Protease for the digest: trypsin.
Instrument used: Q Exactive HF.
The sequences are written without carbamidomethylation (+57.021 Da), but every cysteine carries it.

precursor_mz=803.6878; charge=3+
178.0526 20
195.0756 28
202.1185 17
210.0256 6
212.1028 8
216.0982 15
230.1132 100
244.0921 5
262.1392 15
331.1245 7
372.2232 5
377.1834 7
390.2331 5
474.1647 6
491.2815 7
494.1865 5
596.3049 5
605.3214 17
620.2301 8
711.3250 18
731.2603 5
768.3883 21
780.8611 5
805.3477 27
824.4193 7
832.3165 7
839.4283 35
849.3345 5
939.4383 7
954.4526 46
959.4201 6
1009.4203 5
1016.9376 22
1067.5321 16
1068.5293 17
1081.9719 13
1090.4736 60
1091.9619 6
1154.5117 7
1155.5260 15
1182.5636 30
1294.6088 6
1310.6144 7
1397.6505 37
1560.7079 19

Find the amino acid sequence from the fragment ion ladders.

A precursor at m/z 803.6878 with charge 3+ means a neutral mass of 2408.042 Da.

From the C-terminus, the y series, with water plus one proton (19.018) as its origin:
y2 262.1392: +243.1214 = maybe D + K, or R + S; order not shown
y3 390.2331: +128.0939 = K
y4 491.2815: +101.0484 = T
y5 605.3214: +114.0399 = N
y6 768.3883: +163.0669 = Y
y7 839.4283: +71.0400 = A
y8 954.4526: +115.0243 = D
y9 1067.5321: +113.0795 = L/I
y10 1182.5636: +115.0315 = D
y11 1310.6144: +128.0508 = Q
y12 1397.6505: +87.0361 = S
y13 1560.7079: +163.0574 = Y
Beyond the last y ion, up to the whole peptide (MH+): 848.34 = an open gap

b fragments, read from the N-terminus, starting with one proton (1.007):
b2 230.1132: +229.1059 = maybe Q + T; order not shown
b3 377.1834: +147.0702 = F
b? 849.3345: +472.1511 = an open gap

Combined: <229.1059>F<472.1511>YSQDLDAYNTK<243.1214>. These steps give only the mass of each gap. L = Leu or Ile.

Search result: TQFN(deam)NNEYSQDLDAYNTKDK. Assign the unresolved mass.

229.1059 = TQ (calculated 229.106)
472.1511 = N(deam)NNE (calculated 472.155)
243.1214 = DK (calculated 243.122)
Calculated mass 2408.040 Da; observed 2408.042 Da.

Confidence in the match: 0.85
Competing matches: TQFNN(deam)NEYSQDLDAYNTKDK - 0.10
Matched peaks under the best match: 202.1185: a2; 212.1028: b2-H2O; 216.0982: internal SQ; 230.1132: b2; 244.0921: internal NE; 262.1392: y2; 331.1245: internal SQD; 372.2232: y3-H2O; 377.1834: b3; 390.2331: y3; 491.2815: y4; 494.1865: internal NEYS; 605.3214: y5; 768.3883: y6; 780.8611: y13^2; 832.3165: b7-NH3; 839.4283: y7; 849.3345: b7; 954.4526: y8; 959.4201: y16^2; 1016.9376: y17^2; 1067.5321: y9; 1068.5293: y9 M+1; 1081.9719: y18-NH3^2; 1090.4736: y18^2; 1154.5117: y19^2; 1182.5636: y10; 1310.6144: y11; 1397.6505: y12; 1560.7079: y13